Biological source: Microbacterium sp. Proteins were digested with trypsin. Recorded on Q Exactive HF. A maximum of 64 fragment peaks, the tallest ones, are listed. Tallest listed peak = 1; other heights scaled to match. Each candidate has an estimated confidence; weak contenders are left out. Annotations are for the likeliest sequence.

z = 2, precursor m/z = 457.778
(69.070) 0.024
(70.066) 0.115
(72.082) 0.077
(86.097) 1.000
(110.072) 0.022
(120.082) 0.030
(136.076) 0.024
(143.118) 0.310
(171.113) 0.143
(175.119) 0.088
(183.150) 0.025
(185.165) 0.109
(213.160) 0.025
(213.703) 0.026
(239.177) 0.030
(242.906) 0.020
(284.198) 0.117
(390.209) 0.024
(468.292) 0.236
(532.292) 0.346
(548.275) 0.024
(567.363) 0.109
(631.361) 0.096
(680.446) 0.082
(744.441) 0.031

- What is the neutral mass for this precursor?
  The value is 913.541 Da, the product of (m/z − 1.00728) and 2.

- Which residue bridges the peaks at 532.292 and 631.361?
  For a gap of 99.069, the match is valine (V), with residue mass 99.068.

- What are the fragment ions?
  y1 (175.119), y4 (532.292), y5 (631.361), y6 (744.441), b2 (171.113), b3 (284.198), y4-CH4SO (468.292), y5-CH4SO (567.363), y6-CH4SO (680.446), a2 (143.118), int. IV-CO (185.165), int. IV (213.160), immonium P (70.066), immonium V (72.082), immonium L/I (86.097)

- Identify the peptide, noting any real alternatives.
    GLIVPM(ox)IR	almost certain, 99%

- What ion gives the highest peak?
  The ion observed at m/z 86.097 is immonium L/I. It represents the immonium ion of leucine or isoleucine.

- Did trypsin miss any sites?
  None.

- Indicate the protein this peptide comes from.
  Dihydrolipoamide acetyltransferase component of pyruvate dehydrogenase complex (PWF71_08550, A0AAJ5VEG3, Microbacterium maritypicum), residues 326 to 333; it is shared, with other genes numbering 3.